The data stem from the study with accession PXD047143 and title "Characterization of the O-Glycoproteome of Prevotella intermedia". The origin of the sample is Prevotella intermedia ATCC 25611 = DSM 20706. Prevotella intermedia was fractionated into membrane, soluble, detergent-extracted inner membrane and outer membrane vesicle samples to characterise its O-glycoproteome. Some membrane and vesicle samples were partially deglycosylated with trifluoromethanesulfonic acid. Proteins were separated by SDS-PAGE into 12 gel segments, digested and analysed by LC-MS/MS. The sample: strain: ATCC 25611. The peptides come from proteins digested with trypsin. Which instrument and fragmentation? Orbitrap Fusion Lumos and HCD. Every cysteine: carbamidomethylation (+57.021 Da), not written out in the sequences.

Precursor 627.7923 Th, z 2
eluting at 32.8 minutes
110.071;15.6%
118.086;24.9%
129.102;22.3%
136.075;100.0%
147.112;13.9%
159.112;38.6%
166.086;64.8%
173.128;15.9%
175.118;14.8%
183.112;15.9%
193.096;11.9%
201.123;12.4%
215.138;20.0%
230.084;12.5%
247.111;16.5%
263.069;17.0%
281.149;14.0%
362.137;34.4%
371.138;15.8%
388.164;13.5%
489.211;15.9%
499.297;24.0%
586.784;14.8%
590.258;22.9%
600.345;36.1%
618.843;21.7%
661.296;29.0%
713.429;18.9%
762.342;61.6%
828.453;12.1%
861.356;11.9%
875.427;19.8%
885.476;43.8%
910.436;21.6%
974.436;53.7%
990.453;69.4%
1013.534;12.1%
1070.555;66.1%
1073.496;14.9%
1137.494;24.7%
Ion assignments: nothing assigned
Possible peptides: not identified
Observed mass: 1253.570 Da